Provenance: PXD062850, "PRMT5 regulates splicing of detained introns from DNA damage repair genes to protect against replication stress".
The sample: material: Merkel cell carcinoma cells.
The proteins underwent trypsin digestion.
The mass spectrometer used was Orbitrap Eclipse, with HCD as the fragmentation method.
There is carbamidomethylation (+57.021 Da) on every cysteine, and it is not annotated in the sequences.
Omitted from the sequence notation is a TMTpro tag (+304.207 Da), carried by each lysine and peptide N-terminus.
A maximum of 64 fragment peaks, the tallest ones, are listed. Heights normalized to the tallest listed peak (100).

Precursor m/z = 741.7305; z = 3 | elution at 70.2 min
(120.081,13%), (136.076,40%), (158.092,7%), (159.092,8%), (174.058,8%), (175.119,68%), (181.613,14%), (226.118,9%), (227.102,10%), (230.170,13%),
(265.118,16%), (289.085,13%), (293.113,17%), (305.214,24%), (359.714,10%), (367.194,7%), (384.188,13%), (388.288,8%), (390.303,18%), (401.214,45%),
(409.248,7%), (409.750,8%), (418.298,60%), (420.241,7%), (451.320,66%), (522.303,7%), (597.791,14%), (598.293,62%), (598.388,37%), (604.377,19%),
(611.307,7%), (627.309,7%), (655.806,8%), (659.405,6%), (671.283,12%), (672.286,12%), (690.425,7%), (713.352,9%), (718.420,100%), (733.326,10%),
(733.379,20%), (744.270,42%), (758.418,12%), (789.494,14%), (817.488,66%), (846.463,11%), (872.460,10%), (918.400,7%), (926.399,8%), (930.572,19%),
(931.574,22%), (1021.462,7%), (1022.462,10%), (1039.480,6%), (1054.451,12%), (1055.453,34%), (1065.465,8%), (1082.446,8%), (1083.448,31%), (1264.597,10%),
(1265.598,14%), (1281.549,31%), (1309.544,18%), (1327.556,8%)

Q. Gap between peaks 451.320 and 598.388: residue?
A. Difference 147.068, in line with phenylalanine (F) (residue mass 147.068).

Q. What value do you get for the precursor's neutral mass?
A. Taking the proton mass 1.00728 off the m/z and then multiplying by 3 gives 2222.170 Da.

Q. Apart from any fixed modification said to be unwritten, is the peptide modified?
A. The answer is no.

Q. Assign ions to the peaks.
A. y1 +K 451.32; y2 +F 598.39; y3 +C 758.42; y4 +N 872.46; b1 +I 418.30; b2 +W 604.38; b3 +N 718.42; b4 +V 817.49; b5 +I 930.57; a1 390.30; a3 690.43; a4 789.49; F immonium 120.08; Y immonium 136.08; W immonium 159.09; whole tag 305.21; b5 M+1 931.57

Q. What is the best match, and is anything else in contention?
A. IWNVIYEENCFK
Confidence in the match: firm
Not ruled out: n/a

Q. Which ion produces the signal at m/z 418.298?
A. It is b1 at m/z 418.298: the first residue (I), charge 1+.

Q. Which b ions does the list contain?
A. b1, b2, b3, b4 and b5.

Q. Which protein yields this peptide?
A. ERO1-like protein alpha (ERO1A, Q96HE7), residues 199 to 210.